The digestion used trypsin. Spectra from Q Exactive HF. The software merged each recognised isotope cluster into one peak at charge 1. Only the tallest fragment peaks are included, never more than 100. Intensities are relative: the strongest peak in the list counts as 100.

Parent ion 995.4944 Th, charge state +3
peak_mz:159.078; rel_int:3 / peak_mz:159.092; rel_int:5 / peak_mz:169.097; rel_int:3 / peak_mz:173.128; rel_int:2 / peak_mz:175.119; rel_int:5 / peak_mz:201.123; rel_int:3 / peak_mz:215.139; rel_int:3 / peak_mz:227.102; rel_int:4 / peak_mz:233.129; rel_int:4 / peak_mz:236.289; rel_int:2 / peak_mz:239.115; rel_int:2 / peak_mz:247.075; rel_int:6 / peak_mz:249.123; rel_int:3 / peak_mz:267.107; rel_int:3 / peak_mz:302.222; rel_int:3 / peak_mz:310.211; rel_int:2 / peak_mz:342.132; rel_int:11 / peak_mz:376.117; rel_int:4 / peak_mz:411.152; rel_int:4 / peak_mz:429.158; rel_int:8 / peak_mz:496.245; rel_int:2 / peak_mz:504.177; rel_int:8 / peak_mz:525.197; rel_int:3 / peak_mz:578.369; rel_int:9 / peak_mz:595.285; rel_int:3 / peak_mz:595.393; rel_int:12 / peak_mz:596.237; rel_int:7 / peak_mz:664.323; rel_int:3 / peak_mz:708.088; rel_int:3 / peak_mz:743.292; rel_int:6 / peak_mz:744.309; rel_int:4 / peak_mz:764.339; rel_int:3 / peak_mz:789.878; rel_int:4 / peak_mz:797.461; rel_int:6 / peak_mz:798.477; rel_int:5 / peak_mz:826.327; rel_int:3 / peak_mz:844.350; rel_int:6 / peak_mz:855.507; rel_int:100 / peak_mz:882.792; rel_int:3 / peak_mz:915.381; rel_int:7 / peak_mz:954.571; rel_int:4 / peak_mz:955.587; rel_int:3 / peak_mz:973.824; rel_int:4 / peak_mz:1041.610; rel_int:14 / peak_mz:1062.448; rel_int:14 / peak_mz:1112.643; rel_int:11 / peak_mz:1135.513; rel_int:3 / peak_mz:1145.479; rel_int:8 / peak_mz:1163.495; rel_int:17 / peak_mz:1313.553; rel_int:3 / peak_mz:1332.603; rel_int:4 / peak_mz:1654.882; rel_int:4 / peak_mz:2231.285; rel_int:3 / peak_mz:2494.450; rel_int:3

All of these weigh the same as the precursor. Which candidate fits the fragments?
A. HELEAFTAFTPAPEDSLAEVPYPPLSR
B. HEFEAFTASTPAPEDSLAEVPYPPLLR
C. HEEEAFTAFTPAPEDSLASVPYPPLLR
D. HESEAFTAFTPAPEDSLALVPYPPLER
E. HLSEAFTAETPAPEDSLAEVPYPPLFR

C fits best. Matching b and y ions: 2 for A, 5 for B, 14 for C, 2 for D and 1 for E.

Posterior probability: 99%
Assigned peaks:
- y1, 175.12
- y5, 595.39
- y7, 855.51
- y8, 954.57
- y9, 1041.61
- y10, 1112.64
- b2, 267.11
- b4, 525.20
- b5, 596.24
- b6, 743.29
- b7, 844.35
- b8, 915.38
- b9, 1062.45
- b10, 1163.50
- y5-17, 578.37
- b7-18, 826.33
- b10-18, 1145.48
- a2, 239.12
- int. AS, 159.08
- int. PA, 169.10
- int. SL-28, 173.13
- int. SL, 201.12
- int. PE, 227.10
- int. FT, 249.12
- int. PED, 342.13
- int. PEDS, 429.16